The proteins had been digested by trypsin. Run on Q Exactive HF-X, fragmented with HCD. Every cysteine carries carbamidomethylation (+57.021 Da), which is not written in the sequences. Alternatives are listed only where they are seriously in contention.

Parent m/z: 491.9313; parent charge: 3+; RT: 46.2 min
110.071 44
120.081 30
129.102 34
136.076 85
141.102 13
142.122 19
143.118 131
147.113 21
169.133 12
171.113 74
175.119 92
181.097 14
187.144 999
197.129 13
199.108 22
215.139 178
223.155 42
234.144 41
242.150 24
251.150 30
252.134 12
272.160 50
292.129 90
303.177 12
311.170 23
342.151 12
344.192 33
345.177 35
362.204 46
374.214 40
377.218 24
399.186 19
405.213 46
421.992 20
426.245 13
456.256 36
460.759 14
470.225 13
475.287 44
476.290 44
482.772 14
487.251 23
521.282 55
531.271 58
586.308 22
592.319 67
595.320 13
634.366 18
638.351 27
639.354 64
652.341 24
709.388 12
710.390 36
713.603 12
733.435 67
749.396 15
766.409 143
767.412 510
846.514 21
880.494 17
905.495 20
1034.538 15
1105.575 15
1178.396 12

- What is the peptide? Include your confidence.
  AVPTAEAK[GG]AFAQR
Estimated confidence: confident

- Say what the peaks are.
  {"120.081": "immonium F", "143.118": "a2", "171.113": "b2", "175.119": "y1", "303.177": "y2", "374.214": "y3", "521.282": "y4", "586.308": "b11^2+", "592.319": "y5", "652.341": "y11^2+", "905.495": "y7", "1034.538": "y8", "1105.575": "y9"}
Likely interfering peptide: TLGAYLQSK (2+, m/z 490.77): y1 147.113, b2 215.139, y2 234.144, b3 272.160, y3 362.204, y4 475.287, y5 638.351, y6 709.388, y7 766.409